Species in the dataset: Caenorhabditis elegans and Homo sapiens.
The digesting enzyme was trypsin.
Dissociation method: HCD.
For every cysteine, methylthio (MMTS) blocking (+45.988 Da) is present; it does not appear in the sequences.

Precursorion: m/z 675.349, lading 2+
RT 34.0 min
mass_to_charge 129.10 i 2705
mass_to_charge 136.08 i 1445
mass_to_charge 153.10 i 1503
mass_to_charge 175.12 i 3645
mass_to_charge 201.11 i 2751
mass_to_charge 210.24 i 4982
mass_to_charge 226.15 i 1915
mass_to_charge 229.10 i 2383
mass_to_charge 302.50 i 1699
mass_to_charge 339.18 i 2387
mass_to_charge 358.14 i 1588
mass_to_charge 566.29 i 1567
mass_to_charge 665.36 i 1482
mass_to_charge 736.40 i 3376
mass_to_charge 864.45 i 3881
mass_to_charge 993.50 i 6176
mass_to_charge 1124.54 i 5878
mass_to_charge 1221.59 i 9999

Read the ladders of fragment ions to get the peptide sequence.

A precursor at m/z 675.349 with charge 2+ means a neutral mass of 1348.683 Da.

y fragments, read from the C-terminus, starting with one water and one proton (19.018):
y1 175.12: +156.10 = R
y(n) 566.29: +391.17 = a stretch of undetermined residues
y(n) 665.36: +99.07 = V
y(n) 736.40: +71.04 = A
y(n) 864.45: +128.05 = Q
y(n) 993.50: +129.05 = E
y(n) 1124.54: +131.04 = M
y(n) 1221.59: +97.05 = P
From the final y ion to the full peptide (MH+): 128.10 = K

Putting the steps together: KPMEQAV<gap 391.17>R. This is not a full sequence.

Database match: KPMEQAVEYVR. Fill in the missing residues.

Gap 391.17 -> EYV (391.174)
Total: 1348.681 Da calculated, 1348.683 Da from the precursor.

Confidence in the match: 0.99
Matched peaks: y1 at 175.12, y4 at 566.29, y5 at 665.36, y6 at 736.40, y7 at 864.45, y8 at 993.50, y9 at 1124.54, y10 at 1221.59, b2 at 226.15, b3-H2O at 339.18, int. PM-CO at 201.11, int. PM at 229.10, int. PME at 358.14, imm. Y at 136.08